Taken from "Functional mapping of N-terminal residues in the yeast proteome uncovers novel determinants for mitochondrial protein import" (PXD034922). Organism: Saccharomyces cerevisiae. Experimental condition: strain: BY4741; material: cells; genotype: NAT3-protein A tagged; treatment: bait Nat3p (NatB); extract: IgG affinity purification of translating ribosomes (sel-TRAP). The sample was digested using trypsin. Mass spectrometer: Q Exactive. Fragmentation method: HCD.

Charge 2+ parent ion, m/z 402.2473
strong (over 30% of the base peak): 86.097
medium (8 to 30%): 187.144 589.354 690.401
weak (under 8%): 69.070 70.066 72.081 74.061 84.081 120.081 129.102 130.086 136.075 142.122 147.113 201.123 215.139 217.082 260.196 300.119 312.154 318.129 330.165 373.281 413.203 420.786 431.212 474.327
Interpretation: ITDTLLK (secure)
Elemental formula: C36H66N8O12 | Monoisotopic mass: 802.4800 Da | Bonds covered: 6 of 6 | Protein: Protein KRI1 (KRI1, P42846) | Species: Saccharomyces cerevisiae | Observed mass: 802.480 Da
Annotated peaks: 74.061 = Imm-T, 84.081 = Imm-K-NH3, 86.097 = Imm-L/I, 129.102 = y1-H2O+, 130.086 = y1-NH3+, 147.113 = y1+, 187.144 = a2+, 215.139 = b2+, 217.082 = internal-TD, 260.196 = y2+, 300.119 = internal-TDT-H2O, 312.154 = b3-H2O+, 318.129 = internal-TDT, 330.165 = b3+, 373.281 = y3+, 413.203 = b4-H2O+, 431.212 = b4+, 474.327 = y4+, 589.354 = y5+, 690.401 = y6+